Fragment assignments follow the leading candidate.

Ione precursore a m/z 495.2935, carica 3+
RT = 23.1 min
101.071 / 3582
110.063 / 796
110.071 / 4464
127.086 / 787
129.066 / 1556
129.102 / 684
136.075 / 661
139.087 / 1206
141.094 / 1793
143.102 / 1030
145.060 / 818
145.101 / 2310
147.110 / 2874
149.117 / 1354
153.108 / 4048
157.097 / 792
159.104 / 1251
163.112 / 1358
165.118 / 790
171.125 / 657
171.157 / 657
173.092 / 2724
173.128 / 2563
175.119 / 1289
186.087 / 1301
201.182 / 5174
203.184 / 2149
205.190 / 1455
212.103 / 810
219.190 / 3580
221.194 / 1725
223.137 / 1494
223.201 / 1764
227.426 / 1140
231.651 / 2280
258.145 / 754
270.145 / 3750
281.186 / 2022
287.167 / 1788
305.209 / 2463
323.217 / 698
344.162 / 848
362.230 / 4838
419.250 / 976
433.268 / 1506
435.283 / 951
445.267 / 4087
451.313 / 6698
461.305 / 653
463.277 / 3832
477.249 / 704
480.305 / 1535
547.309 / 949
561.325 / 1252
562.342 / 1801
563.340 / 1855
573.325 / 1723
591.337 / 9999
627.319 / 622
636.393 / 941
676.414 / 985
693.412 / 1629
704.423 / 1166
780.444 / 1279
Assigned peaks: 451.313: y1, 636.393: y3, 693.412: y4, 780.444: y5, 362.230: b1, 463.277: b2, 591.337: b3, 704.423: b4, 562.342: y2-NH3, 445.267: b2-H2O, 573.325: b3-H2O, 435.283: a2, 563.340: a3, 101.071: immonium Q, 305.209: intact tag
First choice: (+304.21)-GTQLSGGQK(+304.21)
Confidence: near certain, 99%
Chemical formula: C49[13C]14H110N18[15N]2O20; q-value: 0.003; Residues whose order the peaks leave open: G7-Q8

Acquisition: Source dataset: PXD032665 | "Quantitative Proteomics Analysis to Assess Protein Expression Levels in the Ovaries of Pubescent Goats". The sample was prepared from Capra hircus. Sample conditions: strain: Anhui white goat; material: ovary; itraq mix: prepubertal and pubertal ovaries. The protease here was trypsin. Instrument = Q Exactive HF.